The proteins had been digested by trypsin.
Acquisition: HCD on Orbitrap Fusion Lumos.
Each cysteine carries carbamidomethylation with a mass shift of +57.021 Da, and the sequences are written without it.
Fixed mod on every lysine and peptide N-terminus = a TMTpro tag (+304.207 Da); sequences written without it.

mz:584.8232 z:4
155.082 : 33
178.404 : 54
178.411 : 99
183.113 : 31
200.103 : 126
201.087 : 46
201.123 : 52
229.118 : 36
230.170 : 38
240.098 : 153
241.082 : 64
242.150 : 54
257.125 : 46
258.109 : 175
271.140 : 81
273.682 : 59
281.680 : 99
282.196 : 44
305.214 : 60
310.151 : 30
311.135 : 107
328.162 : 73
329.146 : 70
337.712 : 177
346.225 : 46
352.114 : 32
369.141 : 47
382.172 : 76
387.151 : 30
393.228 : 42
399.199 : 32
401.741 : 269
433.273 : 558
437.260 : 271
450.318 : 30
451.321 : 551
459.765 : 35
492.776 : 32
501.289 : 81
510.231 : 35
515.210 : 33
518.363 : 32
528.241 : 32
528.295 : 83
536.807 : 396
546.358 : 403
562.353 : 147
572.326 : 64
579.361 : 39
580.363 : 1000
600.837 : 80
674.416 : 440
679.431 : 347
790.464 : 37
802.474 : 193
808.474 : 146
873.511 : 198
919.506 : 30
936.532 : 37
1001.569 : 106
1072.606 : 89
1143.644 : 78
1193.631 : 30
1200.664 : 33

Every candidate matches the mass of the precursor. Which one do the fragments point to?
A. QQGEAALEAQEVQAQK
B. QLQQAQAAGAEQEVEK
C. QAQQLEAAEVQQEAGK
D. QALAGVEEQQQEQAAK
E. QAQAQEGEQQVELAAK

B (QLQQAQAAGAEQEVEK). Matched b and y fragment ions: 2 for A, 15 for B, 3 for C, 2 for D and 2 for E.

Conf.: very high
Peak identities: 200.103 -> internal-QA, 201.087 -> internal-AE, 201.123 -> internal-EV-CO, 229.118 -> internal-EV, 240.098 -> internal-EQ-H2O, 242.150 -> internal-LQ, 257.125 -> internal-QQ, 258.109 -> internal-EQ, 271.140 -> internal-AQA, 281.680 -> y2-H2O^2, 305.214 -> whole tag, 311.135 -> internal-AEQ-H2O, 328.162 -> internal-QQA, 329.146 -> internal-AEQ, 369.141 -> internal-EQE-H2O, 387.151 -> internal-EQE, 399.199 -> internal-QAQA, 433.273 -> b1, 451.321 -> y1, 459.765 -> y5-H2O^2, 518.363 -> a2, 546.358 -> b2, 562.353 -> y2-H2O, 580.363 -> y2, 674.416 -> b3, 679.431 -> y3, 790.464 -> y4-H2O, 802.474 -> b4, 808.474 -> y4, 873.511 -> b5, 919.506 -> y5-NH3, 936.532 -> y5, 1001.569 -> b6, 1072.606 -> b7, 1143.644 -> b8, 1193.631 -> y8, 1200.664 -> b9